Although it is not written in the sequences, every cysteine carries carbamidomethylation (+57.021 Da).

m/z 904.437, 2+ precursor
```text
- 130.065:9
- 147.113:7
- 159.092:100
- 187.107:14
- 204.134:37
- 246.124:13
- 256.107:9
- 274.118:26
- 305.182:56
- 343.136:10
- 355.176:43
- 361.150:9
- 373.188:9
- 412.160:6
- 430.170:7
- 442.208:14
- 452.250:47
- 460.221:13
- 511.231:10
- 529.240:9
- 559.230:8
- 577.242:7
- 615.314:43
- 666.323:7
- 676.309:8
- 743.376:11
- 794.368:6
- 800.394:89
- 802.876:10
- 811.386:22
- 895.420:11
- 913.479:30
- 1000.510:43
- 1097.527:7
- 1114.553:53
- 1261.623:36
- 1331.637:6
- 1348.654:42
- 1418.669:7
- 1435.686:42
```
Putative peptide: VSWSSFNSLGQYFTGK
Match confidence: 0.99
Other contenders: none in contention
Molecular formula: C84H118N20O25; Calculated mass: 1806.8577 Da
Ions assigned:
147.11,y1
204.13,y2
305.18,y3
452.25,y4
615.31,y5
743.38,y6
800.39,y7
913.48,y8
1000.51,y9
1114.55,y10
1261.62,y11
1348.65,y12
1435.69,y13
811.39,y14^2+
187.11,b2
373.19,b3
460.22,b4
1097.53,y10-NH3
1331.64,y12-NH3
666.32,y12-NH3^2+
1418.67,y13-NH3
802.88,y14-NH3^2+
355.18,b3-H2O
442.21,b4-H2O
529.24,b5-H2O
676.31,b6-H2O
246.12,internal-SW-CO
256.11,internal-SW-H2O
274.12,internal-SW
361.15,internal-SWS
159.09,imm. W

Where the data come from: Sample details: run type: standard. Fragmentation = HCD. Source: synthetic peptides.